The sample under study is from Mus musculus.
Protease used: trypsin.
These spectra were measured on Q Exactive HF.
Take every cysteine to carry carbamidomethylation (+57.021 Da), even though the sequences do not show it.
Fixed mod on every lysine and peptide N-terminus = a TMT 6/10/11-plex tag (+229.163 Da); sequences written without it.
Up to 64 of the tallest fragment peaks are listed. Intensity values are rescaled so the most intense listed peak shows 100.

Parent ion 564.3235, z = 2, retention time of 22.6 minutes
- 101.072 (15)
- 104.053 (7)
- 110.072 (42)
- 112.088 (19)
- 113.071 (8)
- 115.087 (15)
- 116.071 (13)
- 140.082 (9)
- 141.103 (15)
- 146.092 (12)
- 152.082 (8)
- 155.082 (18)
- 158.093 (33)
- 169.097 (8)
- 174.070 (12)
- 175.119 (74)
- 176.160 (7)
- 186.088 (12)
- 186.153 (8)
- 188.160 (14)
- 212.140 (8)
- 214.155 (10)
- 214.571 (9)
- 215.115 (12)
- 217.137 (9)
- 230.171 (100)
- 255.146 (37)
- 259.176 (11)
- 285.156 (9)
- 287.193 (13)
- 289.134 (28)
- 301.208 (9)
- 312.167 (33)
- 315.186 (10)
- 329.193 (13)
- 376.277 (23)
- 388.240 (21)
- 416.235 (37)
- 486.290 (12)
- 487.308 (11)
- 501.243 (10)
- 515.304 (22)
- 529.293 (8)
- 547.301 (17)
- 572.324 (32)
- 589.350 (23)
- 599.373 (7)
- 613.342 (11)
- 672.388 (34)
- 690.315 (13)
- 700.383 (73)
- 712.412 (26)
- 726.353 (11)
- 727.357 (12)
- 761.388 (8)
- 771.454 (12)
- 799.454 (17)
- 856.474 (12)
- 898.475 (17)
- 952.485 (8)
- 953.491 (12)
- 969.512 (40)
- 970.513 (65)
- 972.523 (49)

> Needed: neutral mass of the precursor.
1126.632 Da, where the mass equals 2 times (m/z − 1.00728).

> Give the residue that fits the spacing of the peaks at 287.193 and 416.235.
The gap equals 129.042 and corresponds to glutamate (E), which has a residue mass of 129.043.

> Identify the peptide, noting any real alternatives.
- GEVGQVGPR (confidence 0.99)

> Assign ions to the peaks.
101.072 Q immonium
112.088 R-17 immonium
158.093 y1-17
175.119 y1
230.171 tag ion
255.146 y2-17
285.156 VGQ internal
287.193 b1
312.167 y3-17
329.193 y3
388.240 a2
416.235 b2
487.308 a3
515.304 b3
572.324 b4
613.342 y6
672.388 a5
700.383 b5
712.412 y7
771.454 a6
799.454 b6
856.474 b7

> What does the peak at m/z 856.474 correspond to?
At m/z 856.474: b7, corresponding to the first 7 residues (GEVGQVG), charge 1+.